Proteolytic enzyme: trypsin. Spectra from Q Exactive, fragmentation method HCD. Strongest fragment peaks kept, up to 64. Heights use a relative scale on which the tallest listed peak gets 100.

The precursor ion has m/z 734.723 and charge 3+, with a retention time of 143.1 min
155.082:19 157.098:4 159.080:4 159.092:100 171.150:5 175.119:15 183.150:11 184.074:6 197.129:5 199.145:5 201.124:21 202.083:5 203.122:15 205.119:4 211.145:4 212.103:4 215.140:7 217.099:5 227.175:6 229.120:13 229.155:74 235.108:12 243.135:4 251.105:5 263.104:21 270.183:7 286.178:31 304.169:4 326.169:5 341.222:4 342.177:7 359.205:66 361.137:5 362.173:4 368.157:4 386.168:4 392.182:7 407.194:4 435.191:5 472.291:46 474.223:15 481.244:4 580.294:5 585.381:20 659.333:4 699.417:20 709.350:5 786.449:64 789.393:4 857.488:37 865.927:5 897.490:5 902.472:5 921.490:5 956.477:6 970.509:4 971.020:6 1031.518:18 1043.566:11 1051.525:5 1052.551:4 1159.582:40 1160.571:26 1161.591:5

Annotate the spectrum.
175.119,y1
359.205,y3
472.291,y4
699.417,y6
786.449,y7
857.488,y8
1043.566,y9
263.104,b2
362.173,b3
789.393,b7
902.472,b8
1031.518,b9
1159.582,b10
580.294,b10^2
865.927,b15^2
342.177,y3-NH3
235.108,a2
157.098,internal VG
183.150,internal LP-CO
184.074,internal SN-H2O
201.124,internal DI-CO
202.083,internal SN
211.145,internal LP
215.140,internal IE-CO
227.175,internal LL
229.120,internal DI
243.135,internal IE
341.222,internal NLL
159.092,imm W

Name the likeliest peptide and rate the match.
FDVGVRDIEQWASNLLPSR, 0.99